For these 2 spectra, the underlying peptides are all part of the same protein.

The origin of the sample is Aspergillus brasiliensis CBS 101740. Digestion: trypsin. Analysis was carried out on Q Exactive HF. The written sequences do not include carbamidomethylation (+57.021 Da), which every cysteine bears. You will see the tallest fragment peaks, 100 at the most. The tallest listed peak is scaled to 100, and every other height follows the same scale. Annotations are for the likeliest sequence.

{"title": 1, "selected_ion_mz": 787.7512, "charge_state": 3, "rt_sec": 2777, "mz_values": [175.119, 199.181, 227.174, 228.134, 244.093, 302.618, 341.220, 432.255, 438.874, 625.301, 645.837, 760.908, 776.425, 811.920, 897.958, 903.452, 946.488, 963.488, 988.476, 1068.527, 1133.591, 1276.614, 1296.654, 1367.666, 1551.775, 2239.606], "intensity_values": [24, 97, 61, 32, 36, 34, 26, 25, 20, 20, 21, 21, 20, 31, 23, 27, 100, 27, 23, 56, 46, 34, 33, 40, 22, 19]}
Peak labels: y1 +R (175.119), y3 +KE (432.255), y9 (963.488), y11 +GL (1133.591), y12 +Y (1296.654), y13 +A (1367.666), y15^2+ +AI (776.425), y16^2+ +A (811.920), y18^2+ +TA (897.958), y19^2+ +P (946.488), b2 +II (227.174), b3 +N (341.220), a2 (199.181), internal IN (228.134), internal NE (244.093)
Suggested sequence: IINEPTAAAIAYGLGSGKSDKER (confidence 99%)

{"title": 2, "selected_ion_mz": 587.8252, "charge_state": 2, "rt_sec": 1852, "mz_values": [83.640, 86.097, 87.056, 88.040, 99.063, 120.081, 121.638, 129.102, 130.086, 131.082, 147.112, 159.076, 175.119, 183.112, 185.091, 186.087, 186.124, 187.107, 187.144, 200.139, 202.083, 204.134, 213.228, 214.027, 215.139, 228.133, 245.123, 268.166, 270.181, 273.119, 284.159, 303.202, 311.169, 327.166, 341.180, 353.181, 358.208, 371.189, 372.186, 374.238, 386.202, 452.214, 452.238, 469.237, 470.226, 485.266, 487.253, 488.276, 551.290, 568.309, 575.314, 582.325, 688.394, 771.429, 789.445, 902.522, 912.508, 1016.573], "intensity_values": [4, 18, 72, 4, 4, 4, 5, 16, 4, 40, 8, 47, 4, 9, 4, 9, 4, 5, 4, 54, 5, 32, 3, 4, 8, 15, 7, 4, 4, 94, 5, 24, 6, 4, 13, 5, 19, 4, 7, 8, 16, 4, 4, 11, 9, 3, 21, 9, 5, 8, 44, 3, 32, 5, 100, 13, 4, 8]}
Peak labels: y1 +K (147.112), y2 +G (204.134), y3 +V (303.202), y4 +A (374.238), y5 +N (488.276), y6 +S (575.314), y7 +I (688.394), y8 +T (789.445), y9 +I (902.522), y10 +N (1016.573), b2 +SA (159.076), b3 +N (273.119), b4 +I (386.202), b5 +T (487.253), y1-H2O (129.102), y1-NH3 (130.086), y2-H2O (186.124), y2-NH3 (187.107), y8-H2O (771.429), b5-H2O (469.237), b5-NH3 (470.226), b6-H2O (582.325), a2 (131.082), a3 (245.123), a4 (358.208), internal AN (186.087), internal IT-CO (187.144), internal NI-CO (200.139), internal SN (202.083), internal IT (215.139), internal NI (228.133), internal SNAV (372.186), Imm-L/I (86.097), Imm-N (87.056)
Suggested sequence: SANITISNAVGK (confidence 99%)

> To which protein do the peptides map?
Endoplasmic reticulum chaperone BIP (ASPBRDRAFT_42852, A0A1L9UIM5).

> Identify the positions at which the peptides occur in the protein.
IINEPTAAAIAYGLGSGKSDKER (175-197), SANITISNAVGK (503-514).

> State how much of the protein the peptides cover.
35 out of 614 residues (6%).